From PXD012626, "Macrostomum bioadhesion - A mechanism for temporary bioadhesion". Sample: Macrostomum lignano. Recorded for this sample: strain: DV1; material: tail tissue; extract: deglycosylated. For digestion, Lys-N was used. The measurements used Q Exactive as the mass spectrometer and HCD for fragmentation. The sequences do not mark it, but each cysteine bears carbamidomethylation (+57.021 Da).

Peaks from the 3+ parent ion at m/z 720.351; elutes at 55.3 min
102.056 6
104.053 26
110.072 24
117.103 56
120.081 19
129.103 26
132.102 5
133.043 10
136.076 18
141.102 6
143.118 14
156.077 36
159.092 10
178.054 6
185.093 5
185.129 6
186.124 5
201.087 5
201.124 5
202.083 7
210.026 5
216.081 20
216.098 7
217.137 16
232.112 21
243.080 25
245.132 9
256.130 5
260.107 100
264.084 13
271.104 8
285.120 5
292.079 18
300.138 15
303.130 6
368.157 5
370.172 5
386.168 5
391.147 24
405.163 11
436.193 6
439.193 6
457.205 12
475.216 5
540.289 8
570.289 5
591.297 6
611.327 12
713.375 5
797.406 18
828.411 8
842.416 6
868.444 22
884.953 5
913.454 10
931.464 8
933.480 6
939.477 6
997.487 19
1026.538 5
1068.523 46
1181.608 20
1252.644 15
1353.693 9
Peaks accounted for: 156.077 (y1 +H), 271.104 (y2 +D), 540.289 (y4 +RL), 611.327 (y5 +A), 797.406 (y6 +W), 868.444 (y7 +A), 997.487 (y8 +E), 1068.523 (y9 +A), 1181.608 (y10 +I), 1252.644 (y11 +A), 1353.693 (y12 +T), 828.411 (y15^2 +SNT), 884.953 (y16^2 +L), 260.107 (b2 +VC), 391.147 (b3 +M), 232.112 (a2), 185.129 (internal AI), 201.087 (internal AE), 201.124 (internal LS), 202.083 (internal SN), 216.098 (internal NT), 217.137 (internal ML-28), 245.132 (internal ML), 264.084 (internal CM-28), 285.120 (internal SNT-18), 292.079 (internal CM), 303.130 (internal SNT), 405.163 (internal CML), 102.056 (E immonium), 104.053 (M immonium), 110.072 (H immonium), 133.043 (C(cam) immonium), 159.092 (W immonium)
Call: VCMLSNTTAIAEAWARLDH 0.99
Modified residues: only the fixed ones
Monoisotopic mass: 2158.0299 Da
Explained intensity: 63%
Bonds covered: 14 of 18
Neutral mass: 2158.031 Da
Specificity: one end was not made by the enzyme
Order taken from the database: V1-C2, S5-T7, R16-L17